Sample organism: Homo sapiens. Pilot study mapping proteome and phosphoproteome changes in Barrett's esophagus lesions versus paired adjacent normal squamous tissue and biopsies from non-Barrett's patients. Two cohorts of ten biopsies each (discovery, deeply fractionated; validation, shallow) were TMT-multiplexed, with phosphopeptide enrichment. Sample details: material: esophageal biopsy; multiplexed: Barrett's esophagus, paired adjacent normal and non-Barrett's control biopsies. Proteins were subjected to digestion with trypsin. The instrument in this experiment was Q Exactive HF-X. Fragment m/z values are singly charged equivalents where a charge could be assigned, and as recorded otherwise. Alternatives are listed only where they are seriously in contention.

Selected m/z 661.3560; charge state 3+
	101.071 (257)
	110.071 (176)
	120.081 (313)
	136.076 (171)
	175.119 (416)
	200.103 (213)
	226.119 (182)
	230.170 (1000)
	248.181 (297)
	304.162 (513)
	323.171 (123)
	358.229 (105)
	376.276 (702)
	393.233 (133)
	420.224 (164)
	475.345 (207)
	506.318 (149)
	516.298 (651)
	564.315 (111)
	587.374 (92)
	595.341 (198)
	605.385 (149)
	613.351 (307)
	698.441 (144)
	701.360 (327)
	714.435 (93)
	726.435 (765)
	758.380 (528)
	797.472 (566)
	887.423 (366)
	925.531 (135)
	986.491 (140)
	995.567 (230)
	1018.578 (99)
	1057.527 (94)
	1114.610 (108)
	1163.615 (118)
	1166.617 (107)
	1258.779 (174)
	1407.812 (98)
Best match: [TMT6plex]-QGTPLAQAVEGPSENVR 0.99
Modifications: a TMT 6/10/11-plex tag on the N-terminus | Calculated monoisotopic mass: 1981.0432 Da | Error: +1.5 ppm | Explained intensity: 58% | Backbone bonds with an ion: 11 of 16 | Termini: one end was not made by the enzyme | Residues whose order the peaks leave open: G2-T3, P12-V16
Peak assignments: 175.119 is y1 +R, 701.360 is y6, 758.380 is y7 +G, 887.423 is y8 +E, 986.491 is y9 +V, 1057.527 is y10 +A, 358.229 is b1 +[TMT6plex]-Q, 516.298 is b3 +GT, 613.351 is b4 +P, 726.435 is b5 +L, 797.472 is b6 +A, 925.531 is b7 +Q, 595.341 is b4-18, 698.441 is a5, 200.103 is internal-AQ, 101.071 is Imm-Q, 230.170 is cleaved tag